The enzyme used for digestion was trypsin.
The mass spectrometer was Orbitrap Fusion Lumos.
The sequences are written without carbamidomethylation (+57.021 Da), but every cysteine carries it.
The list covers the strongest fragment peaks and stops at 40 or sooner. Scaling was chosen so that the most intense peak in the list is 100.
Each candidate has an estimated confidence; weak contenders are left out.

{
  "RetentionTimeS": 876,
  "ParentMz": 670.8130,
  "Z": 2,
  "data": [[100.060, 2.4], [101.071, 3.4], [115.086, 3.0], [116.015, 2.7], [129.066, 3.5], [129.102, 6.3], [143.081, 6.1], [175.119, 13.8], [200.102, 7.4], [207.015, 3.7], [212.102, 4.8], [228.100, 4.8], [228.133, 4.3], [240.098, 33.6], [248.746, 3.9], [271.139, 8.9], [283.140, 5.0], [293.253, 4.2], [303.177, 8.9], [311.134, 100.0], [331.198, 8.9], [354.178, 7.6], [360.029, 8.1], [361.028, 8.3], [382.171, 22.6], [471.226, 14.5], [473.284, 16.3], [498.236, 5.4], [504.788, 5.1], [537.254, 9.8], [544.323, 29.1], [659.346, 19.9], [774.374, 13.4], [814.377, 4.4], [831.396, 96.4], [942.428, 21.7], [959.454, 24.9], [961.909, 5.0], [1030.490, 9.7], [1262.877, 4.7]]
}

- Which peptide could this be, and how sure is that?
  (-17.03)-QQAAQGDDAGLQR, 99%

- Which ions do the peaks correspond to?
  * 311.134 = b3
* 831.396 = y8
* 240.098 = b2
* 544.323 = y5
* 959.454 = y9
* 382.171 = b4
* 942.428 = y9-NH3
* 659.346 = y6
* 473.284 = y4
* 471.226 = y9-H2O^2
* 175.119 = y1
* 774.374 = y7
* 1030.490 = y10
* 271.139 = internal QAA
* 303.177 = y2
* 354.178 = a4
* 200.102 = internal QA
* 143.081 = internal AA
* 283.140 = a3
* 212.102 = a2
* 129.066 = internal AG
* 101.071 = imm(Q)
* 115.086 = internal AA-CO